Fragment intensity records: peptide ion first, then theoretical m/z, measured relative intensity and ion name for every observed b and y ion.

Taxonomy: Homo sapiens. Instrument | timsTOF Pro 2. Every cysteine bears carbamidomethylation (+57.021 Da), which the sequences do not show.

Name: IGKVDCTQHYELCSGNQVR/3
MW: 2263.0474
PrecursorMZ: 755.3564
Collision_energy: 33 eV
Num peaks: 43
175.119 23 y(1)
274.187 20 y(2)
299.208 32 b(3)
398.276 100 b(4)
402.246 23 y(3)
410.690 20 y(7)^2
451.724 4 b(8)^2
467.232 21 y(8)^2
513.303 43 b(5)
516.289 22 y(4)
520.253 67 b(9)^2
531.753 10 y(9)^2
573.310 44 y(5)
601.785 87 b(10)^2
613.285 39 y(10)^2
660.342 76 y(6)
666.306 90 b(11)^2
673.334 18 b(6)
681.815 55 y(11)^2
722.848 36 b(12)^2
774.381 5 b(7)
796.368 16 y(13)^2
802.863 23 b(13)^2
820.373 56 y(7)
846.379 19 b(14)^2
874.890 22 b(15)^2
876.383 22 y(14)^2
902.440 41 b(8)
931.912 23 b(16)^2
933.457 57 y(8)
933.897 72 y(15)^2
983.431 73 y(16)^2
1039.499 22 b(9)
1045.475 14 b(18)^2
1047.478 46 y(17)^2
1062.500 85 y(9)
1075.989 50 y(18)^2
1202.562 4 b(10)
1225.563 22 y(10)
1331.605 5 b(11)
1362.622 39 y(11)
1444.689 10 b(12)
1604.720 12 b(13)

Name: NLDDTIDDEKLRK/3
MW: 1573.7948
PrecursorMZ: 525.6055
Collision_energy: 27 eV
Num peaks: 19
303.214 35 y(2)
337.221 27 y(5)^2
343.161 26 b(3)
394.735 12 y(6)^2
416.298 16 y(3)
452.248 25 y(7)^2
508.790 91 y(8)^2
544.393 32 y(4)
559.314 56 y(9)^2
616.828 64 y(10)^2
673.436 28 y(5)
674.341 100 y(11)^2
730.883 36 y(12)^2
788.462 23 y(6)
903.489 44 y(7)
1016.573 23 y(8)
1117.621 15 y(9)
1232.648 21 y(10)
1347.675 4 y(11)

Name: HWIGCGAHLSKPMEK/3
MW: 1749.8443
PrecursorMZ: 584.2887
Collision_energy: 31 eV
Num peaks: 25
324.146 35 b(2)
356.155 10 b(6)^2
407.196 31 y(3)
437.230 10 b(3)
460.203 27 b(8)^2
485.263 54 y(8)^2
494.251 7 b(4)
504.249 100 y(4)
516.745 50 b(9)^2
560.261 18 b(10)^2
624.309 35 b(11)^2
629.308 19 y(11)^2
632.344 49 y(5)
657.818 9 y(12)^2
711.303 58 b(6)
714.360 38 y(13)^2
719.376 44 y(6)
738.355 9 b(13)^2
782.340 21 b(7)
807.400 33 y(14)^2
832.460 38 y(7)
969.519 30 y(8)
1040.556 8 y(9)
1097.577 26 y(10)
1314.629 42 y(12)

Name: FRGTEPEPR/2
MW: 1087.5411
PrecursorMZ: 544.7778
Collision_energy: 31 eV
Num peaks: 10
272.172 74 y(2)
304.177 22 b(2)
401.214 32 y(3)
462.246 38 b(4)
498.267 83 y(4)
591.289 100 b(5)
688.341 40 b(6)
728.357 24 y(6)
785.379 94 y(7)
817.384 43 b(7)

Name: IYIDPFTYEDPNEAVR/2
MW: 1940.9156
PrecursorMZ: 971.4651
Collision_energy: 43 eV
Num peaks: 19
277.155 74 b(2)
345.224 11 y(3)
390.239 10 b(3)
474.267 5 y(4)
505.266 70 b(4)
588.310 19 y(5)
602.318 31 b(5)
685.363 100 y(6)
749.387 32 b(6)
800.390 45 y(7)
850.435 21 b(7)
929.432 44 y(8)
1013.498 16 b(8)
1092.496 54 y(9)
1193.543 17 y(10)
1257.567 32 b(10)
1340.612 35 y(11)
1437.664 28 y(12)
1552.691 33 y(13)

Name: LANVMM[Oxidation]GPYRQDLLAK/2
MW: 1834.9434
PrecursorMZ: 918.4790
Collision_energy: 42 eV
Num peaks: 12
299.171 18 b(3)
398.240 15 b(4)
444.318 42 y(4)
529.280 97 b(5)
687.404 74 y(6)
1160.642 63 y(10)
1307.678 51 y(11)
1392.640 100 b(12)
1505.724 31 b(13)
1537.786 71 y(13)
1618.808 17 b(14)
1689.845 15 b(15)